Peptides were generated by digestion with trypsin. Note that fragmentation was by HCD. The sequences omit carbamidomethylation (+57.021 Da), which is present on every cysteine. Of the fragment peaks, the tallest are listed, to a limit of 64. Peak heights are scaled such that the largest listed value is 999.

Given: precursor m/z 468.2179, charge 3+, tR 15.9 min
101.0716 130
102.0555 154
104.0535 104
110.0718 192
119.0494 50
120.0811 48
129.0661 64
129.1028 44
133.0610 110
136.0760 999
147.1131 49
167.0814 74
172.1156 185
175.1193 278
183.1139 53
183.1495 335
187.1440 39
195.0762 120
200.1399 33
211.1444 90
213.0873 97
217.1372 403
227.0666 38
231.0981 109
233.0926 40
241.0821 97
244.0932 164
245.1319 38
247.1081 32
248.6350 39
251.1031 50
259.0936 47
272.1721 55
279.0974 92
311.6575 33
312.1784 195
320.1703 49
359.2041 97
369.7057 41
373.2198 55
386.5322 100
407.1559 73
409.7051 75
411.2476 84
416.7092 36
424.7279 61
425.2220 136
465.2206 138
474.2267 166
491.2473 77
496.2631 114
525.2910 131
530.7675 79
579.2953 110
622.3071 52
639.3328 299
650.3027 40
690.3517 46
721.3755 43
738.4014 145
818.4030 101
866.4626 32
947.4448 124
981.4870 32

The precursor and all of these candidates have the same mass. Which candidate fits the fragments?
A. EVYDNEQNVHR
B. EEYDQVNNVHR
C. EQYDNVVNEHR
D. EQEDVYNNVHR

B (EEYDQVNNVHR).

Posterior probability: 99%
Peak labels: 175.1193 [y(1)] | 312.1784 [y(2)] | 411.2476 [y(3)] | 525.2910 [y(4)] | 639.3328 [y(5)] | 320.1703 [y(5)^2] | 738.4014 [y(6)] | 369.7057 [y(6)^2] | 866.4626 [y(7)] | 981.4870 [y(8)] | 491.2473 [y(8)^2] | 259.0936 [b(2)] | 622.3071 [y(5)-NH3] | 311.6575 [y(5)-NH3^2] | 721.3755 [y(6)-NH3] | 425.2220 [y(7)-NH3^2] | 241.0821 [b(2)-H2O] | 102.0555 [a(1)] | 231.0981 [a(2)] | 244.0932 [int(DQ)] | 251.1031 [int(YD-CO)] | 279.0974 [int(YD)] | 407.1559 [int(YDQ)] | 465.2206 [int(NNVH)] | 101.0716 [Q immonium] | 110.0718 [H immonium] | 136.0760 [Y immonium]
Further peaks fit a co-eluting peptide: MIPIEGAGHHSPR/3 at m/z 467.91, with 245.1319 [b(2)] | 272.1721 [y(2)] | 359.2041 [y(3)] | 496.2631 [y(4)] | 818.4030 [y(8)] | 947.4448 [y(9)]